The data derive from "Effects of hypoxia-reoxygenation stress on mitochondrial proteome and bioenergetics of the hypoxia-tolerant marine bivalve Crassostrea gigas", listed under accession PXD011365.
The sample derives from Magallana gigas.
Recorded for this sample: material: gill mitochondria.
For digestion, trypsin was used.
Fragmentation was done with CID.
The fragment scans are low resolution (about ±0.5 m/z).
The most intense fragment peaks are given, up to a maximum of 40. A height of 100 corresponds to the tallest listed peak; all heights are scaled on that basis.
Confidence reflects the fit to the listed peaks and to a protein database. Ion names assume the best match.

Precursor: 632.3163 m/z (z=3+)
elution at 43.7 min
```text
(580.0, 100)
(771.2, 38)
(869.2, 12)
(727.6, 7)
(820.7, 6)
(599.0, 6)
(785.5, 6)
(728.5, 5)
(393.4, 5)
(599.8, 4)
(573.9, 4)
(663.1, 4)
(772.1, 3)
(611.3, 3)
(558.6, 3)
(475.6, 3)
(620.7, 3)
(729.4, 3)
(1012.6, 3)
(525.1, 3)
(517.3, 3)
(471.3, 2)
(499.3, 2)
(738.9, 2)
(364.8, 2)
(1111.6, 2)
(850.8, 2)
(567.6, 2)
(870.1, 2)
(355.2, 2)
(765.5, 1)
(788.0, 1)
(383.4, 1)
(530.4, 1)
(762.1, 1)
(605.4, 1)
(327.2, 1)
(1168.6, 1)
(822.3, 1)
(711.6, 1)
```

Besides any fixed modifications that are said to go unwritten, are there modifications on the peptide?
Yes, as follows: oxidation on M7.

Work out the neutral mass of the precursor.
Taking the proton mass 1.00728 off the m/z and then multiplying by 3 gives 1893.927 Da.

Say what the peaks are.
499.3 -> y5; 475.6 -> y9++; 525.1 -> y10++; 393.4 -> y11+++; 663.1 -> y12++; 727.6 -> y13++; 771.2 -> y14++; 820.7 -> y15++; 869.2 -> y16++; 580.0 -> y16+++; 611.3 -> y6-NH3

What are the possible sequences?
TGPVSEM(ox)EVLAHEAVGPR [99%]